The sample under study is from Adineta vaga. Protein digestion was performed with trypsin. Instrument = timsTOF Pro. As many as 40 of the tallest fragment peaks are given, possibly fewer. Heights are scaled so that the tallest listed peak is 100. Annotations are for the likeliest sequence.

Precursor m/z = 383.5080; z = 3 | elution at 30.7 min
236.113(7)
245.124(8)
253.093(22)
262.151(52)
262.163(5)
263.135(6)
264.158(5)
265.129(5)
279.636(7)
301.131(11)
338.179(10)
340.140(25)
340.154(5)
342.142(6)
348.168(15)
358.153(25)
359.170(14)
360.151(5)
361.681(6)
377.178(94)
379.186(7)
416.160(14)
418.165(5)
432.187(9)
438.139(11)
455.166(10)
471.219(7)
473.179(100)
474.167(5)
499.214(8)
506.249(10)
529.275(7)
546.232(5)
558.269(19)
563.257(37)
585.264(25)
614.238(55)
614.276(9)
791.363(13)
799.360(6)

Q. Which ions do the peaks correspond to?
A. 262.151 is y2+ +SR, 377.178 is y3+ +D, 563.257 is y4+ +W, 791.363 is y6+ +DL, 358.153 is b3+ +GYH, 473.179 is b4+ +D, 245.124 is y2-NH3+, 359.170 is y3-H2O+, 360.151 is y3-NH3+, 546.232 is y4-NH3+, 340.140 is b3-H2O+, 455.166 is b4-H2O+, 253.093 is int(HD), 301.131 is int(YH)

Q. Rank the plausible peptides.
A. GYHDLWDSR
Confidence: 99%

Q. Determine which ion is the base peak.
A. Peak m/z 473.179 -> b4+: the first 4 residues (GYHD), charge 1+.

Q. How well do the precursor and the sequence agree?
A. Referenced to the computed m/z of 383.5088, the error is -2.2 ppm.

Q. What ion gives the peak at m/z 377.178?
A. Peak m/z 377.178 -> y3+: the last 3 residues (DSR), charge 1+.

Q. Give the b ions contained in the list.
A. b3 and b4.